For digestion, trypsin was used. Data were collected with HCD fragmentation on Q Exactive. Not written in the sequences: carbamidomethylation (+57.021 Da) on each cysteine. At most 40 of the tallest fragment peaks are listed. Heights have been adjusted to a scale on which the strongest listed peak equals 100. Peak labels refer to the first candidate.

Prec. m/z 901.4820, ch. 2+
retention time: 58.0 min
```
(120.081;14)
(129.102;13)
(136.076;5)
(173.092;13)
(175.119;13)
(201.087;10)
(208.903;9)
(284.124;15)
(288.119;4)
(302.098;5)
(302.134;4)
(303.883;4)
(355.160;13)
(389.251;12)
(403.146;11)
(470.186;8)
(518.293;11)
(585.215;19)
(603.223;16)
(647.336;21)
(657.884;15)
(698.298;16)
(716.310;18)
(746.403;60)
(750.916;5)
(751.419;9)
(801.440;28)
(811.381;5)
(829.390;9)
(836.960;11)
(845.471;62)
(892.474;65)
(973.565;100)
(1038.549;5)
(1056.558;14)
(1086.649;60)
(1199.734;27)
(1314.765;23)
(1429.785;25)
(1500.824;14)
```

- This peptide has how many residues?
  It contains 16 residues.

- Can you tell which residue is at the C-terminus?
  Arginine, written R.

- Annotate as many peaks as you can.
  {"y1": 175.12, "y3": 389.25, "y4": 518.29, "y5": 647.34, "y6": 746.40, "y7": 845.47, "y8": 973.57, "y9": 1086.65, "y10": 1199.73, "y11": 1314.77, "y11^2": 657.88, "y12": 1429.79, "y13": 1500.82, "y13^2": 750.92, "y14^2": 801.44, "y15^2": 836.96, "b2": 201.09, "b3": 302.13, "b6": 603.22, "b7": 716.31, "b8": 829.39, "b10": 1056.56, "b3-H2O": 284.12, "b4-H2O": 355.16, "b5-H2O": 470.19, "b6-H2O": 585.22, "b7-H2O": 698.30, "b8-H2O": 811.38, "b10-H2O": 1038.55, "a2": 173.09, "precursor-H2O^2": 892.47, "internal TAD": 288.12, "internal ADD": 302.10, "internal TADD": 403.15, "y13^2 iso1": 751.42}

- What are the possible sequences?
  EATADDLIKVVEELTR
Certainty: 0.99

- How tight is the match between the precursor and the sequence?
  Referenced to the computed m/z of 901.4807, the error is +1.4 ppm.